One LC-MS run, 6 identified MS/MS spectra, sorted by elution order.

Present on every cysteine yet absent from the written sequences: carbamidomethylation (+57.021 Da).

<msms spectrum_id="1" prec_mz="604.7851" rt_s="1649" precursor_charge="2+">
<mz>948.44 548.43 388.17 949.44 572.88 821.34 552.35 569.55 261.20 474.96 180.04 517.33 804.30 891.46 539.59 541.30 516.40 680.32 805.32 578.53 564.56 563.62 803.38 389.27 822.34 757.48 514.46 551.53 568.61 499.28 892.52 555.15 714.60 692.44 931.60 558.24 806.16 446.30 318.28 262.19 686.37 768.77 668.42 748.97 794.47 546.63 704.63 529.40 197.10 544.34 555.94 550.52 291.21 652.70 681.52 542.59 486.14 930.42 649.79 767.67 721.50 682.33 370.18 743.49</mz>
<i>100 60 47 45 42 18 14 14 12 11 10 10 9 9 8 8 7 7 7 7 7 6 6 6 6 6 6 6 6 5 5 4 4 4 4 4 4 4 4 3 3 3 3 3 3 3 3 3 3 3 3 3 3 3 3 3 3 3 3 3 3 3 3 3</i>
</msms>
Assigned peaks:
261.20 → b2
291.21 → y3
318.28 → b3
370.18 → y4-H2O
388.17 → y4
389.27 → y4 M+1
474.96 → y9 2+
499.28 → y5-H2O
517.33 → y5
548.43 → y10 2+
680.32 → y6
681.52 → y6 M+1
692.44 → b6
803.38 → b7-H2O
804.30 → b7-NH3
821.34 → b7
822.34 → b7 M+1
891.46 → y8
892.52 → y8 M+1
930.42 → y9-H2O
948.44 → y9
949.44 → y9 M+1
Best candidate: IM[Oxidation]GPNYEPGSK 0.99

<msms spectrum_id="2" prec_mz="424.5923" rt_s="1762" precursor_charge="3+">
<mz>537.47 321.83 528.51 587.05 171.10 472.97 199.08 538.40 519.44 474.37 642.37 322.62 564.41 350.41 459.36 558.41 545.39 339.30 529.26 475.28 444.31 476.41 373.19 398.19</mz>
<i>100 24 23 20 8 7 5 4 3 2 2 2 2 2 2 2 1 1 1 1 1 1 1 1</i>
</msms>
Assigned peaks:
171.10 → a2
199.08 → b2
472.97 → y9 2+
528.51 → y10-H2O 2+
537.47 → y10 2+
587.05 → y11 2+
Best candidate: VVETGEVVAIKK 0.90

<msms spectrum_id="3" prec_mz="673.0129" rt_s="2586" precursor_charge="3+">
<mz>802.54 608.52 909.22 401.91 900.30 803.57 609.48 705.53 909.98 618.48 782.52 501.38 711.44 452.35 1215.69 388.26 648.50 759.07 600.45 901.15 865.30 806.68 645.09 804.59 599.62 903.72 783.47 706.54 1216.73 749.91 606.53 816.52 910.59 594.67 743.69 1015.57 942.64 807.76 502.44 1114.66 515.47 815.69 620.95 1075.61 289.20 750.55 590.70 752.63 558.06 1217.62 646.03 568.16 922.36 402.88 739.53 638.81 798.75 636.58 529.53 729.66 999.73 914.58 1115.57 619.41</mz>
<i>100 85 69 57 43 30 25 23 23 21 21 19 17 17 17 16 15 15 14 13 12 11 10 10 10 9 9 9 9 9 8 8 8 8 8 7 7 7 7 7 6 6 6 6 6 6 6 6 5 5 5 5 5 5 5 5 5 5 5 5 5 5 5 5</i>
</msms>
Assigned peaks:
289.20 → y2
388.26 → y3
401.91 → y7 2+
452.35 → y8 2+
501.38 → y4
502.44 → y4 M+1
515.47 → b5
558.06 → b11 2+
606.53 → y17 3+
608.52 → b12 2+
618.48 → y11 2+
645.09 → y12-H2O 2+
648.50 → y5
705.53 → y6
706.54 → y6 M+1
711.44 → b7
749.91 → b15-H2O 2+
759.07 → b15 2+
782.52 → b8
783.47 → b8 M+1
802.54 → y7
803.57 → y7 M+1
806.68 → b16-H2O 2+
815.69 → b16 2+
816.52 → y15 2+
865.30 → b17 2+
900.30 → y17-H2O 2+
903.72 → y8
909.22 → y17 2+
942.64 → b9
1075.61 → y10
1114.66 → b11
1115.57 → b11 M+1
1215.69 → b12
1216.73 → b12 M+1
Best candidate: SIGKEPVACGDTPGFIVNR 0.99

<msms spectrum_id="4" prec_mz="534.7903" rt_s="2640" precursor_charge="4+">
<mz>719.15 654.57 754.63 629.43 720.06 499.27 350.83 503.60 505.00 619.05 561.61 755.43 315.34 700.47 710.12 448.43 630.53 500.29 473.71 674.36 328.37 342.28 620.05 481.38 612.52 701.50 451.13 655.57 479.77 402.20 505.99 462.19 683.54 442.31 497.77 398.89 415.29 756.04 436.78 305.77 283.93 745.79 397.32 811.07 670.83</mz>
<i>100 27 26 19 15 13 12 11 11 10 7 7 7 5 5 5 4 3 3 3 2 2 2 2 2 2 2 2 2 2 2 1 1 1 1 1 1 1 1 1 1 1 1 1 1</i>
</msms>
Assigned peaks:
315.34 → b6 2+
350.83 → b7 2+
448.43 → y8 2+
499.27 → b5-NH3 or b10-H2O 2+
503.60 → y14 3+
505.00 → y9 2+
561.61 → y10 2+
619.05 → y11 2+
629.43 → b6
630.53 → b6 M+1
654.57 → y12 2+
700.47 → b7
701.50 → b7 M+1
719.15 → y13 2+
754.63 → y14 2+
Best candidate: KSDANLAEADIIVVNGHEIK 0.99

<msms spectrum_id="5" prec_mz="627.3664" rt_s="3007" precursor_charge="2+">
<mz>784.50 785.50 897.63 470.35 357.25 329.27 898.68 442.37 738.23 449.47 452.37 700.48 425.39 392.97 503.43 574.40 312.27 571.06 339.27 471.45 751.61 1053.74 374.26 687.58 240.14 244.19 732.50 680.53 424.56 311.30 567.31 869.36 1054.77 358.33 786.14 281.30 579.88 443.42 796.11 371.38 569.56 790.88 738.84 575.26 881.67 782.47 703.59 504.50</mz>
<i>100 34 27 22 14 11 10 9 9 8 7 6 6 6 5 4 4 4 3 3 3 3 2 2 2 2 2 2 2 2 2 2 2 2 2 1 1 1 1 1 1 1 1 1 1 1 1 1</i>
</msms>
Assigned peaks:
240.14 → b3-H2O
329.27 → a4
339.27 → b4-H2O
357.25 → b4 or y3-NH3
374.26 → y3
392.97 → y7 2+
442.37 → a5
449.47 → y8 2+
452.37 → b5-H2O
470.35 → b5
471.45 → b5 M+1
503.43 → y4
504.50 → y4 M+1
571.06 → y11 2+
574.40 → y5
575.26 → y5 M+1
680.53 → b7
687.58 → y6
751.61 → b8
784.50 → y7
785.50 → y7 M+1
897.63 → y8
898.68 → y8 M+1
1053.74 → y10
1054.77 → y10 M+1
Best candidate: LSGVLPLAEAQR 0.99

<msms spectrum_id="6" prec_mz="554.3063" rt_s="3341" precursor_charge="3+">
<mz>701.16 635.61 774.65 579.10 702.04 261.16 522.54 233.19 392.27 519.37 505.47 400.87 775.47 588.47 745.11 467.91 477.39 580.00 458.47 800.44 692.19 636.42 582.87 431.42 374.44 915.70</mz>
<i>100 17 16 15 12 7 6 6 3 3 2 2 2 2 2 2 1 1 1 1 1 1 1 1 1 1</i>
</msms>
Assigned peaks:
233.19 → a2
261.16 → b2
392.27 → b3
505.47 → b4
522.54 → y9 2+
579.10 → y10 2+
635.61 → y11 2+ or b11-H2O 2+
701.16 → y12 2+
774.65 → y13 2+
Best candidate: IFMLLKDPDDVVQK 0.99

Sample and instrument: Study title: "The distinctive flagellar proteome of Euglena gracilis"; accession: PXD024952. Sample source (organism): Euglena gracilis. Conditions of this sample: strain: Z1; medium: Hutner's medium; material: flagellar fraction. The peptides result from digestion with trypsin. Instrument = LTQ Orbitrap Velos; fragmentation = CID. Low-resolution MS/MS; allow 0.5 m/z on fragment masses.